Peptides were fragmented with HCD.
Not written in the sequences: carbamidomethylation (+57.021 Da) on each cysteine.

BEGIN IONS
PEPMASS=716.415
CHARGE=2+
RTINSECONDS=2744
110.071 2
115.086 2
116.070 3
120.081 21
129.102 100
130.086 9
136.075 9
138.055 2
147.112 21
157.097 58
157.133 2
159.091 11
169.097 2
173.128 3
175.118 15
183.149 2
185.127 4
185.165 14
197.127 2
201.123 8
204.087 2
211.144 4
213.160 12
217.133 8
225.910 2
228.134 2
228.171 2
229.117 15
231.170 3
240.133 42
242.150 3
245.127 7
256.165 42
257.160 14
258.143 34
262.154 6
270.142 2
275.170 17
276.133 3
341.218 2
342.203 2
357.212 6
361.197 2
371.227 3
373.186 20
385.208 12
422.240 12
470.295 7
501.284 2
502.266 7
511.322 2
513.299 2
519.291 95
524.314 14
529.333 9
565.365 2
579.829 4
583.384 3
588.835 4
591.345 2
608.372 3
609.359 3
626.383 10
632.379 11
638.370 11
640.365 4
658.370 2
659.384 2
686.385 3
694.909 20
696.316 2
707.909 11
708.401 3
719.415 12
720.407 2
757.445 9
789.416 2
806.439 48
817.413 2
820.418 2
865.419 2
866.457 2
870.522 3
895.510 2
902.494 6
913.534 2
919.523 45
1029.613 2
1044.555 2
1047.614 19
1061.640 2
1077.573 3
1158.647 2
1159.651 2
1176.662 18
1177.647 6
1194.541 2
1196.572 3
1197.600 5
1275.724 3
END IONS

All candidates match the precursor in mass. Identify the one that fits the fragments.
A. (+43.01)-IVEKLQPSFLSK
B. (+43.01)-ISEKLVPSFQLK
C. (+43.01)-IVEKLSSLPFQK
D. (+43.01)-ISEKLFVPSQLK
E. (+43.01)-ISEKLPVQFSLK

Candidate C: (+43.01)-IVEKLSSLPFQK. The b and y ions that match come to 14 for A, 7 for B, 21 for C, 5 for D and 4 for E.

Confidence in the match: 99%
Matched peaks: y1 = 147.112 | y2 = 275.170 | y3 = 422.240 | y4 = 519.291 | y5 = 632.379 | y6 = 719.415 | y7 = 806.439 | y8 = 919.523 | y9 = 1047.614 | y9^2 = 524.314 | y10 = 1176.662 | y10^2 = 588.835 | y11 = 1275.724 | y11^2 = 638.370 | b1 = 157.097 | b2 = 256.165 | b3 = 385.208 | b4 = 513.299 | b5 = 626.383 | b6^2 = 357.212 | b8 = 913.534 | y1-NH3 = 130.086 | y2-H2O = 257.160 | y2-NH3 = 258.143 | y4-H2O = 501.284 | y4-NH3 = 502.266 | y7-NH3 = 789.416 | y8-NH3 = 902.494 | y9-H2O = 1029.613 | y10-H2O = 1158.647 | y10-NH3 = 1159.651 | y10-H2O^2 = 579.829 | b5-H2O = 608.372 | b5-NH3 = 609.359 | b8-H2O = 895.510 | a1 = 129.102 | a2 = 228.171 | prec-NH3^2 = 707.909 | internal-LS-CO = 173.128 | internal-LP-CO = 183.149 | internal-LS = 201.123 | internal-LP = 211.144 | internal-PF-CO = 217.133 | internal-VE = 229.117 | internal-PF = 245.127 | internal-FQ = 276.133 | internal-EKL = 371.227 | internal-PFQ = 373.186 | internal-VEKL = 470.295 | imm F = 120.081